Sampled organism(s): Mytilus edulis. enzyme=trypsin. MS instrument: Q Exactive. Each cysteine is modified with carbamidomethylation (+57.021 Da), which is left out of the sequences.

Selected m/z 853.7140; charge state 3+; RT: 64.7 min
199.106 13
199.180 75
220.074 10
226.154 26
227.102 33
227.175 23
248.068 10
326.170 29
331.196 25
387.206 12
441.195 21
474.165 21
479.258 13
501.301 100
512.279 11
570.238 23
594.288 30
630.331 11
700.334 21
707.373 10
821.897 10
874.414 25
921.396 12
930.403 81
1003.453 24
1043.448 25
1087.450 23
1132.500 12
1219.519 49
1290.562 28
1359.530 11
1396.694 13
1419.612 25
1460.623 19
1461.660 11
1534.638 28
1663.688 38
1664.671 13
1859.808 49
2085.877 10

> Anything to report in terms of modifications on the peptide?
Modifications to report: none.

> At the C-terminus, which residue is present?
K, that is, lysine.

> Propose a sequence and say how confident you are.
1) LICSPEPVEDEASEEDEEPKEK - confident

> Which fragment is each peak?
501.301 y4
874.414 y7
1003.453 y8
1132.500 y9
1219.519 y10
1290.562 y11
1419.612 y12
1534.638 y13
1663.688 y14
1859.808 y16
930.403 y16^2
2085.877 y18
1043.448 y18^2
227.175 b2
387.206 b3
700.334 b6
921.396 y16-18^2
199.180 a2
199.106 PE-28 internal
220.074 CS-28 internal
226.154 PK internal
227.102 PE internal
248.068 CS internal
326.170 EPV internal
441.195 PVED internal
474.165 CSPE internal
570.238 PVEDE internal

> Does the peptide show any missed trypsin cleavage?
1 in total, after K20.